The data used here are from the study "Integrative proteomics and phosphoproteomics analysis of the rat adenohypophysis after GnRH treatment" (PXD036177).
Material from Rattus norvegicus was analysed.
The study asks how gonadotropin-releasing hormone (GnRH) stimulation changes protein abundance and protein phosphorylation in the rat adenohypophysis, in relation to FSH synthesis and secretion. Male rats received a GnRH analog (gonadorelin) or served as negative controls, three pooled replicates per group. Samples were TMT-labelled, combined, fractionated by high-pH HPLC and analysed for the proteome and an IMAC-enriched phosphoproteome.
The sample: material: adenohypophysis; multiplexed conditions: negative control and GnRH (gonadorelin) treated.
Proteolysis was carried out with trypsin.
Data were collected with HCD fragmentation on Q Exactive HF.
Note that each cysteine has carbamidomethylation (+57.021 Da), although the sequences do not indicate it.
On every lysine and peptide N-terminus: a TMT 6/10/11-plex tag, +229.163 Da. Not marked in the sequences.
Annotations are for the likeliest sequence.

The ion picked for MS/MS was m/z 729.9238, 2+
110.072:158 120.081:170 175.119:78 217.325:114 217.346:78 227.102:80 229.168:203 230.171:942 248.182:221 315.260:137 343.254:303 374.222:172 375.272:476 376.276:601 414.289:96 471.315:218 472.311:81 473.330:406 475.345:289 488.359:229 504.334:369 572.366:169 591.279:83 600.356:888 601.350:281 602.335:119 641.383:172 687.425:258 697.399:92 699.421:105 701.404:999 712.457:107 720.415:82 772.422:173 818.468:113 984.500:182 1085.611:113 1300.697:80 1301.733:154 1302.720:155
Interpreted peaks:
- y1+ +K, 376.276
- y2+ +V, 475.345
- y4+ +PD, 687.425
- y5+ +M, 818.468
- y8+ +PAV, 1085.611
- b2+ +GS, 374.222
- b5+ +PAV, 641.383
- b6+ +M, 772.422
- b8+ +PD, 984.500
- y3-H2O+, 572.366
- whole tag, 230.171
What it could be:
#1 GSPAVMPDVK	high, 99%
Mods: only the fixed ones
Formula: C59[13C]8H113N13[15N]2O18S
Calculated mass: 1457.8318 Da
Explained intensity: 33%
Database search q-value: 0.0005
Protein match: Tudor domain-containing protein 7 (Tdrd7, Q9R1R4)
Residues: 348-357
Precursor neutral mass: 1457.833 Da
Order not shown by the fragments: G1-S2, P3-V5, P7-D8